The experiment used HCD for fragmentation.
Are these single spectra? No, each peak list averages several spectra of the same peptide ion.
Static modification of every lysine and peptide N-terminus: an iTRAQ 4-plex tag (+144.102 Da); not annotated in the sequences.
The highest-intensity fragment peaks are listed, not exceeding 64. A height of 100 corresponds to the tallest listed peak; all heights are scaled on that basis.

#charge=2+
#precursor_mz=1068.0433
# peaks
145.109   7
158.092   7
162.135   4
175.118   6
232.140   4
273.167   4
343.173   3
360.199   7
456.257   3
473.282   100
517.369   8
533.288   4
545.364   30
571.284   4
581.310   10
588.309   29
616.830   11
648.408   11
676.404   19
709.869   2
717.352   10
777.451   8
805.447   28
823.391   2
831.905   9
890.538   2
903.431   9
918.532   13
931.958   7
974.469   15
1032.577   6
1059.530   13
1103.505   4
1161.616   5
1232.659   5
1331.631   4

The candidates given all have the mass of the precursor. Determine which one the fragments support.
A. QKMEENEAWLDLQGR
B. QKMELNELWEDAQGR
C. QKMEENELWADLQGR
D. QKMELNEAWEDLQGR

Option D, QKMELNEAWEDLQGR.

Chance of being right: 99%
Peak annotations:
- 175.118: y1
- 232.140: y2
- 360.199: y3
- 473.282: y4
- 588.309: y5
- 717.352: y6
- 903.431: y7
- 974.469: y8
- 1103.505: y9
- 931.958: y14^2+
- 273.167: b1
- 545.364: b2
- 676.404: b3
- 805.447: b4
- 918.532: b5
- 1032.577: b6
- 1161.616: b7
- 581.310: b7^2+
- 1232.659: b8
- 616.830: b8^2+
- 709.869: b9^2+
- 831.905: b11^2+
- 158.092: y1-NH3
- 343.173: y3-NH3
- 456.257: y4-NH3
- 571.284: y5-NH3
- 823.391: b11-NH3^2+
- 517.369: a2
- 648.408: a3
- 777.451: a4
- 890.538: a5
- 1059.530: parent-NH3^2+
- 533.288: int(KME)
- 145.109: whole tag